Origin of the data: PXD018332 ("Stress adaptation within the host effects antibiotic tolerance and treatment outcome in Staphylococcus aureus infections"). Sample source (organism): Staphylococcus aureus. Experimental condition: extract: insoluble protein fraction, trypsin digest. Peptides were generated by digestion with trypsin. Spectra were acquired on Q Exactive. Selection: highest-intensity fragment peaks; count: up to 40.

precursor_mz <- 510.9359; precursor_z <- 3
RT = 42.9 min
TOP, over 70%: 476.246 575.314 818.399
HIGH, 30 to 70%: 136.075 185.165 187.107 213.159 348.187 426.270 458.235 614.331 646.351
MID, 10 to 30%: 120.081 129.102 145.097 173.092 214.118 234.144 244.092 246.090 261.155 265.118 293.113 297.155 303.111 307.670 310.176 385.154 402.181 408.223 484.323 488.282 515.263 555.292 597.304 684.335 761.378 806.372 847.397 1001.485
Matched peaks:
- 234.14: y2 +SK
- 348.19: y3 +N
- 476.25: y4 +Q
- 575.31: y5 +V
- 646.35: y6 +A
- 761.38: y7 +D
- 818.40: y8 +G
- 213.16: b2 +IV
- 426.27: b4 +VN
- 614.33: b6 +MG
- 129.10: y1-H2O
- 458.24: y4-H2O
- 597.30: b6-NH3
- 185.17: a2
- 214.12: int. VN
- 244.09: int. GDA
- 246.09: int. NM
- 303.11: int. NMG
- 402.18: int. VNMG
Sequences that fit:
1. IVVNMGVGDAVQNSK | firm, 99%
Modifications: none; Monoisotopic mass: 1529.7872 Da; Precursor error: -0.9 ppm; Share of listed intensity explained: 60%; Bond coverage: 10 of 14; Taxon: Staphylococcus aureus; Observed mass: 1529.786 Da